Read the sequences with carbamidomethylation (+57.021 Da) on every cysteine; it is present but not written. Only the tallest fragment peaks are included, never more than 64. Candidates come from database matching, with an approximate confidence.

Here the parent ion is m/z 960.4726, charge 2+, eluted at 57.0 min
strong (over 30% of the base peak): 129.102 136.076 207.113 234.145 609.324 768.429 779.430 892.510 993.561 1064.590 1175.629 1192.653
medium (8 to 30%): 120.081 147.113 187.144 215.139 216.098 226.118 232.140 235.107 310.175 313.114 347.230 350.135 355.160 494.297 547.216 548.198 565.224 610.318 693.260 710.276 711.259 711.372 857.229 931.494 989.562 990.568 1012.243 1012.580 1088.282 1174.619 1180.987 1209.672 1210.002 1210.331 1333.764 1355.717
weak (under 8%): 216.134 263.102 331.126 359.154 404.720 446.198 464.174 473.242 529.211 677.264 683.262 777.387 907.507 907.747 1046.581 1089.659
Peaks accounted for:
mz,ion
779.430,y7
1064.590,y10
993.561,y9
609.324,y5
129.102,y1-H2O
207.113,a2
1192.653,y11
892.510,y8
136.076,Y immonium
234.145,y2
1175.629,y11-NH3
1355.717,y12
494.297,y4
147.113,y1
235.107,b2
120.081,F immonium
547.216,b5-H2O
187.144,internal-TI-CO
565.224,b5
350.135,b3
711.259,b6-NH3
710.276,b6-H2O
347.230,y3
548.198,b5-NH3
216.098,internal-NT
313.114,internal-DNT-H2O
215.139,internal-TI
216.134,y2-H2O
1046.581,y10-H2O
263.102,internal-FD
331.126,internal-DNT
464.174,b4
777.387,y14-NH3²⁺
Putative peptide: SFDNTYQATIGIDFLSK
Confidence in the match: very strong
PTMs: none
Chemical formula: C87H130N20O29
Precursor mass error: -0.3 ppm
Intensity explained: 72%

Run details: Sample source (organism): Homo sapiens. Fragmentation = HCD.